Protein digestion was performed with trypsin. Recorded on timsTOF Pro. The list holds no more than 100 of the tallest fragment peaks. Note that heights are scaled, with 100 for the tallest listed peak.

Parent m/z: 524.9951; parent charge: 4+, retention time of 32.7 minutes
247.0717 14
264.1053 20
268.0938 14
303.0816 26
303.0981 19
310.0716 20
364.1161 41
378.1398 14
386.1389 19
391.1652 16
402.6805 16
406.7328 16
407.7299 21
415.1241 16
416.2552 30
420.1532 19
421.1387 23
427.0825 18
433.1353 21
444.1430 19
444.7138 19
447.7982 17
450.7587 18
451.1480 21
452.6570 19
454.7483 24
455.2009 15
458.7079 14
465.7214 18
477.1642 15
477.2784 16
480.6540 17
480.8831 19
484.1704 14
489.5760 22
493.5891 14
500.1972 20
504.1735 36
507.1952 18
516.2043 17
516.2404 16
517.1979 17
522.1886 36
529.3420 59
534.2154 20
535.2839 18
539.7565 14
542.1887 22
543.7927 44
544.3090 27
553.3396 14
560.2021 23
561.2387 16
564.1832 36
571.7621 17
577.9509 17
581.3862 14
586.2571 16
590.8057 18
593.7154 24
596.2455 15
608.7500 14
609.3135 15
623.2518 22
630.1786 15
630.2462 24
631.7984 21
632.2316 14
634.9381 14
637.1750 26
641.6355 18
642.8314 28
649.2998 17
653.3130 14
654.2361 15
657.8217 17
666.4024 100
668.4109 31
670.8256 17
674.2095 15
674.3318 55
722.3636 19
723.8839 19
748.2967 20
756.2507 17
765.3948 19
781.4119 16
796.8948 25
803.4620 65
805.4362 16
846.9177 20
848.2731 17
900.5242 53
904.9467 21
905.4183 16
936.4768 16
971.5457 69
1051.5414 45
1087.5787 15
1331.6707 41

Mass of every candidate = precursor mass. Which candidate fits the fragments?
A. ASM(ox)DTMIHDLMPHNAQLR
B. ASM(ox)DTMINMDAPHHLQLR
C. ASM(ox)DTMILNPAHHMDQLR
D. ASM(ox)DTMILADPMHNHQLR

B, ASM(ox)DTMINMDAPHHLQLR. A count of matched b and y ions gives 6 for A, 14 for B, 6 for C and 6 for D.

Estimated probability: 95%
Assignments: internal M(ox)DT = 364.1161; y3+ = 416.2552; b4+ = 421.1387; y7++ = 450.7587; internal SM(ox)DT = 451.1480; b5-H2O+ = 504.1735; b5+ = 522.1886; y4+ = 529.3420; y9-NH3++ = 535.2839; y9++ = 543.7927; b15+++ = 561.2387; y10++ = 609.3135; b17+++ = 641.6355; y11-NH3++ = 657.8217; y5+ = 666.4024; b7-H2O+ = 748.2967; y6+ = 803.4620; y7+ = 900.5242; y8+ = 971.5457; y11+ = 1331.6707